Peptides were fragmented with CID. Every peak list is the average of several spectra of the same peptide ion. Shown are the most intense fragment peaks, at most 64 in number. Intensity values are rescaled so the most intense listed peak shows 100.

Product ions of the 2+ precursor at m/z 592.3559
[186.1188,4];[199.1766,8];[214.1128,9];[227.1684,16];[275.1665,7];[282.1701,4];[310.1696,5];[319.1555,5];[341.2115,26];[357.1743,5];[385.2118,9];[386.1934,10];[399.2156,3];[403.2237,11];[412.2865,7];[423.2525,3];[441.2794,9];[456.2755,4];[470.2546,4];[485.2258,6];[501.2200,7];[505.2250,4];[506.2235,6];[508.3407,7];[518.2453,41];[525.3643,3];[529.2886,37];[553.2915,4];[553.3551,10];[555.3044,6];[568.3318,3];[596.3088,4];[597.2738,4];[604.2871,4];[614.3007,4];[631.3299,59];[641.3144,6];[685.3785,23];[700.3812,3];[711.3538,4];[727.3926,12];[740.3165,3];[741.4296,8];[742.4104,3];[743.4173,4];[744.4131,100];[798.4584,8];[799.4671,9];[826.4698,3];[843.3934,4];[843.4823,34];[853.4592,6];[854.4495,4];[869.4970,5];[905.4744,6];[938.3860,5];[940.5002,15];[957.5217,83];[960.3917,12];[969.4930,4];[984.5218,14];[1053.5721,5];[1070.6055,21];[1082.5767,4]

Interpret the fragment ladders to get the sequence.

Precursor record: m/z 592.3559 | charge 2+ | neutral mass 1182.697 Da.

y series, read from the C-terminus, beginning at water plus a proton (19.018):
y2 275.1665: +256.1487 = maybe K + Q; order not shown
y3 403.2237: +128.0572 = Q
y4 518.2453: +115.0216 = D
y5 631.3299: +113.0846 = L/I
y6 744.4131: +113.0832 = L/I
y7 843.4823: +99.0692 = V
y8 957.5217: +114.0394 = N
y9 1070.6055: +113.0838 = L/I
From the last y ion to the whole peptide (MH+): 113.10 = L/I

Beginning at a proton (1.007), read the b ions from the N-terminus:
b2 227.1684: +226.1611 = tentatively L/I + L/I
b3 341.2115: +114.0431 = N
b5 553.3551: +212.1436 = maybe L/I + V; order not shown

These steps get as far as LLNVLLDQ<256.1487>, leaving the gaps open. Leu and Ile weigh the same, so both are written L.

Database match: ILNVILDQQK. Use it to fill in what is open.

QK accounts for the 256.1487 gap (calc. 256.154).
Whole peptide: calculated 1182.697 Da, measured 1182.697.

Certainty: very high
Interpreted peaks: 186.1188 int. NV-CO | 199.1766 a2 | 214.1128 int. NV | 227.1684 b2 | 275.1665 y2 | 341.2115 b3 | 357.1743 int. LDQ | 385.2118 y3-H2O | 386.1934 y3-NH3 | 403.2237 y3 | 423.2525 b4-NH3 | 470.2546 y8-H2O++ | 485.2258 int. LDQQ | 501.2200 y4-NH3 | 518.2453 y4 | 525.3643 a5 | 553.3551 b5 | 614.3007 y5-NH3 | 631.3299 y5 | 727.3926 y6-NH3 | 744.4131 y6 | 843.4823 y7 | 940.5002 y8-NH3 | 957.5217 y8 | 1053.5721 y9-NH3 | 1070.6055 y9